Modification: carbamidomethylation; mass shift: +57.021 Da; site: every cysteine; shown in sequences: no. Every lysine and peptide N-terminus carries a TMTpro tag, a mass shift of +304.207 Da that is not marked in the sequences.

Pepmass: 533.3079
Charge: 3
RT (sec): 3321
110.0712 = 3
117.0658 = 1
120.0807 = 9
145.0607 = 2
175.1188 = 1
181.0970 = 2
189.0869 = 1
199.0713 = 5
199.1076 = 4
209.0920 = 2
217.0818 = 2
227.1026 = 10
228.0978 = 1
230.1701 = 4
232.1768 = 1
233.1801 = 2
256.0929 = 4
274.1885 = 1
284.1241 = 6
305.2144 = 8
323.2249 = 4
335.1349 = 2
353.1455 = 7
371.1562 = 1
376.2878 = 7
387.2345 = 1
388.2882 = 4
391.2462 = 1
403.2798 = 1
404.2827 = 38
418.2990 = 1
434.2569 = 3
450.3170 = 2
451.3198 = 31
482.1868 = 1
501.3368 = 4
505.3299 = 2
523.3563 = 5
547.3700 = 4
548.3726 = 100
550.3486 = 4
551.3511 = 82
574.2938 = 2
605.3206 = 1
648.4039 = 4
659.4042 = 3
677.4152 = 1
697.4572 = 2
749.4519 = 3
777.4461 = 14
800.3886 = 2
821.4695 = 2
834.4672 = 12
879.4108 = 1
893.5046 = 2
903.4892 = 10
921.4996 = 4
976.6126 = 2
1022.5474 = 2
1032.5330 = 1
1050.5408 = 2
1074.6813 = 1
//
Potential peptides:
* VFPEGSEPK: 0.99
Modifications: only the fixed ones
Calculated monoisotopic mass: 1596.9009 Da
Error: +0.6 ppm
Explained intensity: 84%
Measured neutral mass: 1596.902 Da
Labelled peaks:
y2 548.3726
b2 551.3511
b1 404.2827
y1 451.3198
b4 777.4461
b5 834.4672
b6-H2O 903.4892
int PE 227.1026
F immonium 120.0807
tag ion 305.2144
a1 376.2878
int PEG 284.1241
a2 523.3563
int SE-H2O 199.0713
int PE-CO 199.1076
b3 648.4039
b6 921.4996
a4 749.4519
y3-H2O 659.4042
b7 1050.5408
int PE-H2O 209.0920
int GS 145.0607
a6 893.5046
y5 821.4695
int SE 217.0818
a7 1022.5474
b7-H2O 1032.5330
int GS-CO 117.0658
y3 677.4152
int PEGS 371.1562
int SE-CO 189.0869

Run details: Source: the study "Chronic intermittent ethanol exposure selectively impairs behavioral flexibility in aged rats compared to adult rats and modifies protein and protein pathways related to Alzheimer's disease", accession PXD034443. Organism(s): Rattus norvegicus. Sample details: material: hippocampus; time: aged (70 weeks old at start); tmt mix: ethanol gavage and water gavage rats; fraction: 2. Proteolysis: trypsin. Spectrometer: Q Exactive HF.